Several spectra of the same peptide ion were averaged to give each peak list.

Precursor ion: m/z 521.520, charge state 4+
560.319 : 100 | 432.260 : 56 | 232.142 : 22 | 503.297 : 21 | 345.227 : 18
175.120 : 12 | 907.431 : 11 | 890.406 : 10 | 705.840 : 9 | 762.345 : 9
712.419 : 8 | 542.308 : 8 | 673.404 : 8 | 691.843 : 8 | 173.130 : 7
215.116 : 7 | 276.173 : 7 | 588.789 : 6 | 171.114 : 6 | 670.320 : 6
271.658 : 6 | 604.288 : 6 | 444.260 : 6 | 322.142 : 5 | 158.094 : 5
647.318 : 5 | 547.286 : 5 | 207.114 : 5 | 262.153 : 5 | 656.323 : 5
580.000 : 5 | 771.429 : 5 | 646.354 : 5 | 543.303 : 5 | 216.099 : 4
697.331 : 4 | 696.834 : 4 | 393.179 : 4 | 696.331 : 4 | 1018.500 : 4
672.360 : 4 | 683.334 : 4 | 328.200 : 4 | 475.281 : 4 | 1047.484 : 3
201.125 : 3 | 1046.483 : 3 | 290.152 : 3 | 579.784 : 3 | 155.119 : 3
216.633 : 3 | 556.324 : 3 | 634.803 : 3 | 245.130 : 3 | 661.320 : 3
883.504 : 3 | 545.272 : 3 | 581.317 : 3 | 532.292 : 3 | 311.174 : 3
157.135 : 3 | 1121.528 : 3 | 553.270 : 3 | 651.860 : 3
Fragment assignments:
- 175.120: y1+
- 232.142: y2+
- 345.227: y3+
- 432.260: y4+
- 216.633: y4++
- 503.297: y5+
- 560.319: y6+
- 673.404: y7+
- 290.152: b3+
- 532.292: b5+
- 647.318: b6+
- 762.345: b7+
- 890.406: b8+
- 1018.500: b9+
- 553.270: b10++
- 588.789: b11++
- 670.320: b12++
- 705.840: b13++
- 158.094: y1-NH3+
- 215.116: y2-NH3+
- 328.200: y3-NH3+
- 542.308: y6-H2O+
- 271.658: y6-H2O++
- 579.784: b11-H2O++
- 661.320: b12-H2O++
- 696.834: b13-H2O++
- 697.331: b13-NH3++
- 171.114: internal-LG
- 173.130: internal-SL-CO
- 201.125: internal-SL
- 216.099: internal-GAS
- 276.173: internal-FK
- 322.142: internal-SAY
- 393.179: internal-SAYA
- 543.303: y6-H2O+ isotope
Rank 1: AAFKNDDQKSAYALGASLGR (secure, 99%)
Modified residues: none | Monoisotopic mass: 2082.0494 Da | Bond coverage: 16 of 19 | Protein: FKBP-type peptidyl-prolyl cis-trans isomerase FkpA (fkpA, P45523) | Protein's organism: Escherichia coli

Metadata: Organism: Escherichia coli. Fragmentation type: HCD.